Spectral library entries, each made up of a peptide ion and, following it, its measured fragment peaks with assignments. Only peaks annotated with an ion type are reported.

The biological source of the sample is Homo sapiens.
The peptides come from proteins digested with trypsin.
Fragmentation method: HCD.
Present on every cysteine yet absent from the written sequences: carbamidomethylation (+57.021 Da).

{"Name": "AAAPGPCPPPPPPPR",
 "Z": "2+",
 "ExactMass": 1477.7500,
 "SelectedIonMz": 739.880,
 "masses": [1168.580,1111.560,1014.511,854.489,757.436,660.384,633.326,563.326,509.218,466.275,427.748,412.165,379.221,369.224,352.200,315.110,297.157,258.091,255.145,240.135,230.096,226.120,214.119,195.113,175.119,169.098,158.092,155.082,143.082,141.102,133.043,127.087,115.087],
 "heights": [172,117,63,1000,502,523,399,176,53,135,702,391,246,45,51,38,44,160,36,36,105,40,49,48,126,41,35,178,115,38,63,39,112],
 "annotation": ["y11","y10","y9","y8","y7","y6","y12^2","y5","internal PGPCP","y4","y8^2","internal PGPC","y7^2","y3","y3-NH3","internal GPC","internal AAPG","internal PC","y2-NH3","internal AAP","internal PC-CO","internal APG","b3","internal PP","y1","internal AP","y1-NH3","internal PG","b2","internal AP-CO","immonium C(cam)","internal PG-CO","a2"]}
How sure: almost certain, 99%

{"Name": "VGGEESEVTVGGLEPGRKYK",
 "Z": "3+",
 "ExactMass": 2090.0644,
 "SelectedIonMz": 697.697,
 "masses": [1104.604,996.506,988.500,987.994,967.998,939.467,875.469,874.974,865.957,810.452,767.424,766.919,748.445,702.409,652.867,602.344,552.808,327.201,244.093,228.134,214.119,201.123,187.071,183.113,173.129,159.076,157.098,147.113,136.076,130.086,129.102,102.055],
 "heights": [116,400,79,40,225,78,179,149,42,163,99,73,157,37,114,84,97,43,103,369,85,83,42,80,37,45,136,160,137,72,1000,123],
 "annotation": ["y10","y19^2","y19-NH3^2+i","y19-NH3^2","y18^2","y17^2","y16^2+i","y16^2","y16-H2O^2","y15^2","y14^2+i","y14^2","y6","y13^2","y12^2","y11^2","y10^2","internal VGGL","internal GGE","internal GGL","b3","internal VT","internal GE","internal VT-H2O","internal VT-CO","internal GE-CO","b2","y1","immonium Y","y1-NH3","a2","immonium E"]}
How sure: almost certain, 99%

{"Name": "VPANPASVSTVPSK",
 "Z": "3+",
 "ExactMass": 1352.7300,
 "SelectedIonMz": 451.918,
 "masses": [804.440,637.328,619.324,618.349,550.298,531.318,479.262,430.266,382.208,365.183,331.198,313.187,283.140,258.146,234.146,216.135,201.123,197.129,187.108,185.092,183.113,173.129,169.134,169.097,159.113,147.113,141.103,130.087,129.103],
 "heights": [98,83,263,347,69,88,99,117,479,76,1000,76,257,61,203,58,147,131,68,102,67,71,99,120,147,397,64,229,365],
 "annotation": ["y8","b7","b7-H2O","y6","b6","y5","b5","y4","b4","b4-NH3","y3","y3-H2O","internal PAN","internal ASV","y2","y2-H2O","internal TV","b2","internal SV","internal PS","internal TV-H2O","internal TV-CO","a2","internal PA","internal SV-CO","y1","internal PA-CO","y1-NH3","y1-H2O"]}
How sure: almost certain, 99%